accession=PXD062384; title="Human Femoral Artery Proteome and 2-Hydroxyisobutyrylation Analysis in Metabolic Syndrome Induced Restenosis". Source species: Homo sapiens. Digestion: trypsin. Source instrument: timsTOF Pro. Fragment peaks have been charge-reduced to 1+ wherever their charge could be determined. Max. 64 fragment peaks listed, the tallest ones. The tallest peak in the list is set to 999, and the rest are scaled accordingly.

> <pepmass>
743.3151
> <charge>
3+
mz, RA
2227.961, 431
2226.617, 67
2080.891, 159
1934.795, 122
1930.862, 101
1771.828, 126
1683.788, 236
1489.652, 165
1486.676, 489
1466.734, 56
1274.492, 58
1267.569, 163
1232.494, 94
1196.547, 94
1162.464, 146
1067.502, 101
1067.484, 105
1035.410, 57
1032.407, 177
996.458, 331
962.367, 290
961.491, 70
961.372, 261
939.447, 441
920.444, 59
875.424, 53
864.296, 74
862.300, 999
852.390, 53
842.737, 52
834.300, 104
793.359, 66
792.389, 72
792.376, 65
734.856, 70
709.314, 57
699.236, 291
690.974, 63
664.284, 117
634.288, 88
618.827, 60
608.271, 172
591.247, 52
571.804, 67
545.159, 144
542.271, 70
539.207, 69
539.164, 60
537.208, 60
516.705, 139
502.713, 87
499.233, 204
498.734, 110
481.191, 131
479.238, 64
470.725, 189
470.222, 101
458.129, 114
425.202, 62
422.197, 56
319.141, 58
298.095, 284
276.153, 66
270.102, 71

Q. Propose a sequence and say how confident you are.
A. C[Carbamidomethyl]HC[Carbamidomethyl]SPGYVAEAGPPHC[Carbamidomethyl]TAKE
Match probability: 0.99

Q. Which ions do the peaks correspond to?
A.
a2	270.102
y2	276.153
b2	298.095
b3	458.129
y8²⁺	470.222
b8²⁺	481.191
y9²⁺	498.734
b9²⁺	516.705
b4	545.159
y5-NH3	591.247
y5	608.271
y12²⁺	634.288
int. PPHC[Carbamidomethyl]TA	664.284
b6	699.236
a7	834.300
b7	862.300
y8	939.447
b8	961.372
b8+i	962.367
y9	996.458
b9	1032.407
y10	1067.502
y11	1196.547
b11	1232.494
y12	1267.569
y16	1683.788
y18	1930.862
b18-H2O	1934.795
b19	2080.891

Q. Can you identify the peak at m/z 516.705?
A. The peak at m/z 516.705 belongs to b9²⁺, i.e. the first 9 residues (CHCSPGYVA), charge 2+.

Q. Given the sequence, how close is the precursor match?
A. Computed m/z 743.3154, giving -0.5 ppm error.

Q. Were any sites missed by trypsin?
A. Yes; the enzyme missed 1, after K19.